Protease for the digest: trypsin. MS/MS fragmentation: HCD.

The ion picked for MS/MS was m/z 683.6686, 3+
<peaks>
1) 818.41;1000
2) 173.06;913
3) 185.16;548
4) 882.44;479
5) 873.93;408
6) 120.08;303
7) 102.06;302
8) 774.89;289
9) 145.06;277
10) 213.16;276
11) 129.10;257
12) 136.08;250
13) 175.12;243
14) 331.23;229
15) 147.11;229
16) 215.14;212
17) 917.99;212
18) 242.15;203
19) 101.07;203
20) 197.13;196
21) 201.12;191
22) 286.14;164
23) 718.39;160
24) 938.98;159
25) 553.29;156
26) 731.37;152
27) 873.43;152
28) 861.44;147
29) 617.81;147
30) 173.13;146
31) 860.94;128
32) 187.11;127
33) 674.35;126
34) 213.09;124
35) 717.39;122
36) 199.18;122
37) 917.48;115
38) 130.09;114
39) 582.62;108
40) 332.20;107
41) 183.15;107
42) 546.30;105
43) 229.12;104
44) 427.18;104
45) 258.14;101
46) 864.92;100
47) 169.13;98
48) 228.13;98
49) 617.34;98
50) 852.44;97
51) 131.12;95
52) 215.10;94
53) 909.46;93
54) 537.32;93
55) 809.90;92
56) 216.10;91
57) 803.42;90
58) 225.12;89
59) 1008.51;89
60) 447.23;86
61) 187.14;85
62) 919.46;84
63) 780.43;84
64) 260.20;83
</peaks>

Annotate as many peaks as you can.
175.12 = y1+; 553.29 = y10++; 617.81 = y11++; 674.35 = y12++; 731.37 = y13++; 774.89 = y14++; 818.41 = y15++; 882.44 = y16++; 938.98 = y17++; 173.06 = b1+; 286.14 = b2+; 809.90 = y15-NH3++; 873.43 = y16-H2O++; 873.93 = y16-NH3++; 145.06 = a1+; 258.14 = a2+; 185.16 = internal VI-CO; 187.11 = internal SV; 213.16 = internal VI; 216.10 = internal QS; 228.13 = internal NL; 242.15 = internal IQ; 101.07 = imm Q; 102.06 = imm E

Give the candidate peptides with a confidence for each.
(+43.01)-EIQSSNLETAMSVIGDRR 0.99

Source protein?
Huntingtin-interacting protein K (HYPK, Q9NX55), residues 46 to 63.

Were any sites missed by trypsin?
Yes, 1: after R17.